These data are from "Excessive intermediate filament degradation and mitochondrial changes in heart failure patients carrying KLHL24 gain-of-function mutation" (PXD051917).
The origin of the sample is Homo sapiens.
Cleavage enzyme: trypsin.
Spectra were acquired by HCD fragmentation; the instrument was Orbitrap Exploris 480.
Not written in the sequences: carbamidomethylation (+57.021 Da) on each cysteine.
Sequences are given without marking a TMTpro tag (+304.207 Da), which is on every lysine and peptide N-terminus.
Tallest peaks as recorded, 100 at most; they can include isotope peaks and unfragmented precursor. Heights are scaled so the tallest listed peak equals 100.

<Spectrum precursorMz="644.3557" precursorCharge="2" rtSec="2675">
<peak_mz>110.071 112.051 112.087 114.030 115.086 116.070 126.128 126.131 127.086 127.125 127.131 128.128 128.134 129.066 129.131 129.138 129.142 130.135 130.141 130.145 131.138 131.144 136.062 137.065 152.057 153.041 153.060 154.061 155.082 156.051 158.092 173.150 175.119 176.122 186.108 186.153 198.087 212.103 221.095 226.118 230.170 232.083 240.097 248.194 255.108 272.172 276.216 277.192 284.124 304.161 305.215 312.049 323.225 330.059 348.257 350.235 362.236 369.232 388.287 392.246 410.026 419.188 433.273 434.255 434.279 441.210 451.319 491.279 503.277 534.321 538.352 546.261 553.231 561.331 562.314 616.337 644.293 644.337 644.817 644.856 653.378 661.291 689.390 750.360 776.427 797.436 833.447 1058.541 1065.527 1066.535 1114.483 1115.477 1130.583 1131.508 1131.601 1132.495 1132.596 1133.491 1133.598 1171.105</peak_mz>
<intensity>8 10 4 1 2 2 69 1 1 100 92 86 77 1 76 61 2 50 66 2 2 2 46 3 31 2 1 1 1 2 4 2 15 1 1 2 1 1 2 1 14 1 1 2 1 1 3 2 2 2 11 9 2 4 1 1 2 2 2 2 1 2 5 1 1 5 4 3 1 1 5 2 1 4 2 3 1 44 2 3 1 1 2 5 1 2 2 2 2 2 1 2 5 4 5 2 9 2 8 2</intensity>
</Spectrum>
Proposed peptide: GEGSDSK
Confidence: 90%
Modifications: only the fixed ones; Precursor error: +0.4 ppm; Intensity explained: 68%; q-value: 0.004; From protein: La-related protein 1 (LARP1, Q6PKG0); Neutral mass: 1286.697 Da; Order not shown by the fragments: G3-S4
Ion assignments: 127.125 = tag reporter; 127.131 = tag reporter; 128.128 = tag reporter; 128.134 = tag reporter; 129.131 = tag reporter; 126.128 = tag reporter; 130.141 = tag reporter; 129.138 = tag reporter; 130.135 = tag reporter; 305.215 = cleaved tag; 538.352 = y2; 750.360 = b5; 451.319 = y1; 491.279 = b2; 362.236 = b1; 131.144 = tag reporter; 129.142 = tag reporter; 131.138 = tag reporter; 130.145 = tag reporter; 797.436 = y5; 653.378 = y3; 126.131 = tag reporter